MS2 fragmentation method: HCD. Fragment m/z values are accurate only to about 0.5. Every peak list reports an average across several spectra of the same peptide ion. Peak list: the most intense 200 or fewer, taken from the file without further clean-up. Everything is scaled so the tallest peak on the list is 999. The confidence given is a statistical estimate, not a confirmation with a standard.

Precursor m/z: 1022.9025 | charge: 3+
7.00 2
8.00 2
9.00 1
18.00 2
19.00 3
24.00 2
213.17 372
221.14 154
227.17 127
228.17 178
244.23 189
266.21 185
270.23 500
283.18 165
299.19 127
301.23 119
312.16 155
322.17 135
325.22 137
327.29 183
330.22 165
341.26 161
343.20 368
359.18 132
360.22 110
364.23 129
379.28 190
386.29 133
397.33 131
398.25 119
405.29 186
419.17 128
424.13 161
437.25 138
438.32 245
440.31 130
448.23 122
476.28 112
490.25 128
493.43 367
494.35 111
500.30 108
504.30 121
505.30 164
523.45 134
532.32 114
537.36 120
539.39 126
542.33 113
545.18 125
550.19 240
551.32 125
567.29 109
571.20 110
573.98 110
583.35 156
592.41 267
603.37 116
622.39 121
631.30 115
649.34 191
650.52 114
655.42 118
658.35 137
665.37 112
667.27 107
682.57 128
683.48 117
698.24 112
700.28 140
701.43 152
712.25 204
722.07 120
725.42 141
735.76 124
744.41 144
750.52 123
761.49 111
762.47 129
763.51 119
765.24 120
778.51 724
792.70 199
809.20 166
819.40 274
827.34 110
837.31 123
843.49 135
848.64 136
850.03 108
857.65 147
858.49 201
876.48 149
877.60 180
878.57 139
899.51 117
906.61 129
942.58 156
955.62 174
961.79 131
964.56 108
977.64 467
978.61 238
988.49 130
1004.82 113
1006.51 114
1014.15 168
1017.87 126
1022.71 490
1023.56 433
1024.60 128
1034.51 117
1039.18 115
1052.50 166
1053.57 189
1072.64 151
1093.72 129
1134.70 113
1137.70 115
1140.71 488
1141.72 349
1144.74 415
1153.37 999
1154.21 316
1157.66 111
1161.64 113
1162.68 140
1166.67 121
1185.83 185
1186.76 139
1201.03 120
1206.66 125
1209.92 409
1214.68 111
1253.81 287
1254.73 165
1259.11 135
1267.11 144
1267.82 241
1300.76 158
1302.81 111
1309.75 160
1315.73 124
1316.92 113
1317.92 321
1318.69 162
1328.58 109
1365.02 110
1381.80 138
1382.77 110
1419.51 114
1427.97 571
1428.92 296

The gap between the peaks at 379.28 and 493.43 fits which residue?
A gap of 114.15 fits asparagine (N), residue mass 114.04.

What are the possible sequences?
VIGYTDLPGRLPTQSSQLYGTNLVNLL(+6.02)K - firm

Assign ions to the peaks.
213.17 → b2
266.21 → y2
270.23 → b3
379.28 → y3
405.29 → a4
493.43 → y4
494.35 → y4 isotope
592.41 → y5
631.30 → b6-H2O
649.34 → b6
744.41 → b7-H2O
762.47 → b7
778.51 → y14++
843.49 → b16++
977.64 → y9
978.61 → y9 isotope
1072.64 → b10
1140.71 → y10
1141.72 → y10 isotope
1153.37 → y21++
1209.92 → y22++
1253.81 → y11
1254.73 → y11 isotope
1317.92 → y24++
1381.80 → y12
1382.77 → y12 isotope
1427.97 → y26++